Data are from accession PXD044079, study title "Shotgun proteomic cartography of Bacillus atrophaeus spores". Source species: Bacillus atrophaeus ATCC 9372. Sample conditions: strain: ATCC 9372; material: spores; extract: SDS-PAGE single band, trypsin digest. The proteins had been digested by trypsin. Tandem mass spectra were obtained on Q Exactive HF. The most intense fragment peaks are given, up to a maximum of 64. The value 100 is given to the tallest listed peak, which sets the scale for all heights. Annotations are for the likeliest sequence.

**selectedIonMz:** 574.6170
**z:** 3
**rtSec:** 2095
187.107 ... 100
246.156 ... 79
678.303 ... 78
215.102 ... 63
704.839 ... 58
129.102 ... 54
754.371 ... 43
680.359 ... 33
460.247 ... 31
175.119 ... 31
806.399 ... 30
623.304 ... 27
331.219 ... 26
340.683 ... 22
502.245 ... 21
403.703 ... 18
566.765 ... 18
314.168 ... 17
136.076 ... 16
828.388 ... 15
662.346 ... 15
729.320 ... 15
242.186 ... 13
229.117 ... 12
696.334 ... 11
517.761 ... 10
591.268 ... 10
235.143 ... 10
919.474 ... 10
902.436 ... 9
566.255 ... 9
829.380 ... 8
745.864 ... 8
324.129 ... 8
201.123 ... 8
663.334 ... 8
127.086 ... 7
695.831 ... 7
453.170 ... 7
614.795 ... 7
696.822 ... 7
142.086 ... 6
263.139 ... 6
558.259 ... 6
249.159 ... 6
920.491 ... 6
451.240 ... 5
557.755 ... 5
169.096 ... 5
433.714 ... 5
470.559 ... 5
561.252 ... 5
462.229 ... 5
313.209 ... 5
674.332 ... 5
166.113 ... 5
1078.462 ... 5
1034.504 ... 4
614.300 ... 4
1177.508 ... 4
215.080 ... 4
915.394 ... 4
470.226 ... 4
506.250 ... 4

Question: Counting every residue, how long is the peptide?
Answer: Residue count: 14.

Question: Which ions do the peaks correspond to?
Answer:
- 175.119: y1 +R
- 331.219: y2 +R
- 166.113: y2(2+)
- 680.359: y5 +HPD
- 340.683: y5(2+)
- 433.714: y7(2+) +AD
- 502.245: y8(2+) +H
- 566.765: y9(2+) +E
- 623.304: y10(2+) +I
- 704.839: y11(2+) +Y
- 470.226: y11(3+)
- 754.371: y12(2+) +V
- 215.102: b2 +DV
- 314.168: b3 +V
- 313.209: y2-H2O
- 662.346: y5-H2O
- 663.334: y5-NH3
- 557.755: y9-H2O(2+)
- 614.300: y10-H2O(2+)
- 614.795: y10-NH3(2+)
- 695.831: y11-H2O(2+)
- 745.864: y12-NH3(2+)
- 187.107: a2
- 235.143: internal VY-CO
- 263.139: internal VY
- 324.129: internal HAD
- 453.170: internal EHAD
- 506.250: internal HPDR
- 136.076: Y immonium
- 470.559: y11(3+) 13C
- 558.259: y9-H2O(2+) 13C
- 696.334: y11-H2O(2+) 13C

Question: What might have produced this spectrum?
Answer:
#1 DVVYIEHADHPDRR, probability 99%
Another precursor seems to contribute: IDIKSETDAR, 2+, precursor 574.30. Ions: b2 229.117, y2 246.156, y4 462.229, y5 591.268, y6 678.303, y7 806.399, y9 1034.504